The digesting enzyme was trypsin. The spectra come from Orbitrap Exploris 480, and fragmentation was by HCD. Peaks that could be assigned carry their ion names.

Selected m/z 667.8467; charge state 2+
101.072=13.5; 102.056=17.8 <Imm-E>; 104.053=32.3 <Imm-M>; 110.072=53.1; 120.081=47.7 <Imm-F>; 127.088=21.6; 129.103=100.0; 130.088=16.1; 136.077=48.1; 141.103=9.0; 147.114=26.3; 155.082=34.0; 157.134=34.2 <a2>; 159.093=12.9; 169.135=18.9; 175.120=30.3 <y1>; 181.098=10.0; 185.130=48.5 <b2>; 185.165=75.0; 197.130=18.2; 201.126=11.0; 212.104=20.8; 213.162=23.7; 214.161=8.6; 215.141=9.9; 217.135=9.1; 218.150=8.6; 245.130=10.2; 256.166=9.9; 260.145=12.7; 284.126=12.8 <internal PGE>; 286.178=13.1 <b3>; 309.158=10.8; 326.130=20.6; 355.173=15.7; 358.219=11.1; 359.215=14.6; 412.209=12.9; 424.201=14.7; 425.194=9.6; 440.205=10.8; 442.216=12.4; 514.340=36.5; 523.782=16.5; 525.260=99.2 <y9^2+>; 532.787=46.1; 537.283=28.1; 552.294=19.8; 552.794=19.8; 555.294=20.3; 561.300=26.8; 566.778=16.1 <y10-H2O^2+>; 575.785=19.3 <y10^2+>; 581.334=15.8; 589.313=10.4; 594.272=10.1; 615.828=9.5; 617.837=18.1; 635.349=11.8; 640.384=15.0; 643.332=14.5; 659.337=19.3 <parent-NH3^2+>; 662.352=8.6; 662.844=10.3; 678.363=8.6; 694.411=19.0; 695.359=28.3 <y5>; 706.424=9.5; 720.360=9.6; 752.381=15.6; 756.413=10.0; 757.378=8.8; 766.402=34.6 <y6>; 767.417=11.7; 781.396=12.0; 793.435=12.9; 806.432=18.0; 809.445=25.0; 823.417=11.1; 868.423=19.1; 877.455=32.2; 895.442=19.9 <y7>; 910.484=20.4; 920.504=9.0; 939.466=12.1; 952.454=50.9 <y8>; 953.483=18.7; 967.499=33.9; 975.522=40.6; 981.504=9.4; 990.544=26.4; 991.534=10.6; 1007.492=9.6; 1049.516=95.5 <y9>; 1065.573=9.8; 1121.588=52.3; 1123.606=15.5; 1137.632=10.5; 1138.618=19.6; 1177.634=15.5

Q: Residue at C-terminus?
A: Arginine (R).

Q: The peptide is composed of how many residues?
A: The peptide is 12 residues long.

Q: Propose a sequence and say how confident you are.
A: ALTPGEAFELMR (near certain, 99%)
Likely interfering peptide: MGHIELAAPVSHIWYFK/3 at m/z 667.02, with y1 147.11, b3 326.13, y4 643.33, b7 752.38, y5 756.41, b8 823.42